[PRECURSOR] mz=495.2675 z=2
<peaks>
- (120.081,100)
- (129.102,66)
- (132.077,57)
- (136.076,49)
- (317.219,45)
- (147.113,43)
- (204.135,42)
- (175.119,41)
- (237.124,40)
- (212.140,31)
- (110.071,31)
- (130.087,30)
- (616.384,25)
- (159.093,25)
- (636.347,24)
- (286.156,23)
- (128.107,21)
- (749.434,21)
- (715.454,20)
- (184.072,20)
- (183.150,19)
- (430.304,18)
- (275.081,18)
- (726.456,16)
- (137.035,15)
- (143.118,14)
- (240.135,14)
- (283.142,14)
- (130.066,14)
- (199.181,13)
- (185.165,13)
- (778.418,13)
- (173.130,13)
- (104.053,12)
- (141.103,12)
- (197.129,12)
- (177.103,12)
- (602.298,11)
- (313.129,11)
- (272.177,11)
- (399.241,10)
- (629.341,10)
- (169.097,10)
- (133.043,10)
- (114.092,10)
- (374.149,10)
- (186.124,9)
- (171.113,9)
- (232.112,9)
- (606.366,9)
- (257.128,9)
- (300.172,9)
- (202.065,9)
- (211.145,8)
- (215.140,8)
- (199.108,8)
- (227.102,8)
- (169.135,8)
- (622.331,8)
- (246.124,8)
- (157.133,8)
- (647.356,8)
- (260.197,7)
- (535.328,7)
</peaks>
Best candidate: (cam)-GC(cam)VWILGK [90%]
Modifications: carbamidomethylation on the N-terminus and carbamidomethylation on C2
Molecular formula: C45H72N12O11S
Monoisotopic mass: 988.5164 Da
Mass error: +4.1 ppm
Bond coverage: 6 of 7
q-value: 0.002
Precursor neutral mass: 988.520 Da
Order not fixed by the main ion series: G1-C2
Assigned peaks: 147.113 y(1), 204.135 y(2), 317.219 y(3), 430.304 y(4), 616.384 y(5), 715.454 y(6), 275.081 b(2), 374.149 b(3), 129.102 y(1)-H2O, 130.087 y(1)-NH3, 186.124 y(2)-H2O, 399.241 internal VWI, 133.043 Imm-C(cam), 159.093 Imm-W

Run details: The biological material was derived from Bombyx mori. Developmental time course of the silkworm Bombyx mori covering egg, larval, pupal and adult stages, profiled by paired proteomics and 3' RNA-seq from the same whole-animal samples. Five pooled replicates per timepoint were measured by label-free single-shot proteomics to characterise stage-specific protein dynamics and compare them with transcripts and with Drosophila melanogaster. Sample conditions: material: whole animal; time: pupa, day 3 post-pupation; stage: pupa. Digestion enzyme: trypsin. The spectra come from Orbitrap Exploris 480, and fragmentation was by HCD.